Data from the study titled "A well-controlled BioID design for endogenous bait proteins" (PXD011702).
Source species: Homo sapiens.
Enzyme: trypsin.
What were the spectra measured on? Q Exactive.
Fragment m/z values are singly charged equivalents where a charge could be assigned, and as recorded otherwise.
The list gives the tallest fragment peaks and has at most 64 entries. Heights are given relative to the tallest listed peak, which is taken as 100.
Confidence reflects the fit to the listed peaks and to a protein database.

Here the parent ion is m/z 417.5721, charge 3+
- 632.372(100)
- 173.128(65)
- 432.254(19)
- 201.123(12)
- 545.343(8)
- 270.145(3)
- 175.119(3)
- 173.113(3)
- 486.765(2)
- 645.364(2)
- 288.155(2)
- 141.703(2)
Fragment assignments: y1 (175.12) | y3^2 (173.11) | y4 (432.25) | y5 (545.34) | y6 (632.37) | internal SI-CO (173.13) | internal SI (201.12) | internal SIS-H2O (270.15) | internal SIS (288.16)
Likeliest peptide: QPHKQSISIGR (confidence 0.99)
Modified residues: none | Mass error: +4.3 ppm | Backbone bonds with an ion: 5 of 10 | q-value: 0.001 | Species: Homo sapiens | Measured neutral mass: 1249.694 Da